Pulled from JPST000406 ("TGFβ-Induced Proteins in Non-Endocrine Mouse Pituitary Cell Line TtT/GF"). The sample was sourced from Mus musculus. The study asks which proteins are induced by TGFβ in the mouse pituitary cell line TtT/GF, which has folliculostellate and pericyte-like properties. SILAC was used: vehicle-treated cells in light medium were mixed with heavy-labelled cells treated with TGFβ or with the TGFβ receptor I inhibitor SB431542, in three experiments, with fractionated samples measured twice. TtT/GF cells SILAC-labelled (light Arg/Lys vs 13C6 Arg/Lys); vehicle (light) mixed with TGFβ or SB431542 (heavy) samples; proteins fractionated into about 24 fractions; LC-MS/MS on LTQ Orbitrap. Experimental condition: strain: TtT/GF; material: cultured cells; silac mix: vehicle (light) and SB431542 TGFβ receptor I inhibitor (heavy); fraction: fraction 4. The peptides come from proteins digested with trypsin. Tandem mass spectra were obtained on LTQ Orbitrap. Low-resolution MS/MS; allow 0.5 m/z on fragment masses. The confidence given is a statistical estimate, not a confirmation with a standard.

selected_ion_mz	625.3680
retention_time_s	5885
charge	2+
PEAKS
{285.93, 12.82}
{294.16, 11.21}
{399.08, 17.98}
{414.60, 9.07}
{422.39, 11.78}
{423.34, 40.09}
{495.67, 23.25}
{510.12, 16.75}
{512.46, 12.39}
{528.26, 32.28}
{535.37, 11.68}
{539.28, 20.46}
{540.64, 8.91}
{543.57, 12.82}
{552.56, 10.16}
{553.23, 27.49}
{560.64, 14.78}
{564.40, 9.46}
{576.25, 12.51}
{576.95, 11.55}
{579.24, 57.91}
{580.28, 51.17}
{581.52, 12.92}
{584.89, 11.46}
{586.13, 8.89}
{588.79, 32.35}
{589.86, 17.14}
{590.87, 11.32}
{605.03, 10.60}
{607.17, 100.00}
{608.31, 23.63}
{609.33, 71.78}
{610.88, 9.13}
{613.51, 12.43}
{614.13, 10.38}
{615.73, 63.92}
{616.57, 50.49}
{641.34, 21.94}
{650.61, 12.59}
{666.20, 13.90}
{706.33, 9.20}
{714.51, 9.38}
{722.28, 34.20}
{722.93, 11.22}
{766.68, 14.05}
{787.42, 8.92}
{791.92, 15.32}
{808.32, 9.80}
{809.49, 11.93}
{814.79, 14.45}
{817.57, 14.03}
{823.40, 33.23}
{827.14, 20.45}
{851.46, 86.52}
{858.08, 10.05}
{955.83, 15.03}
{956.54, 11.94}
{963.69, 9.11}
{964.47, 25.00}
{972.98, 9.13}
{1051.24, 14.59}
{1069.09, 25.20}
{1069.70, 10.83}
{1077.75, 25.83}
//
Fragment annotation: 294.16 is y2, 399.08 is b4, 423.34 is y3, 528.26 is b5, 539.28 is y8²⁺, 609.33 is y4, 641.34 is b6, 722.28 is y5, 809.49 is b7-H2O, 851.46 is y6, 956.54 is b8, 964.47 is y7, 1069.70 is b9, 1077.75 is y8
Proposed sequence: TALLELWELR(+6)
ID confidence: 99%
Mods: a heavy SILAC label on R10
Elemental formula: C52[13C]6H94N14O16
Monoisotopic mass: 1248.7174 Da
Cleavages seen: 8 of 9
From protein: Spectrin alpha chain, non-erythrocytic 1 (Sptan1, P16546)
Observed mass: 1248.721 Da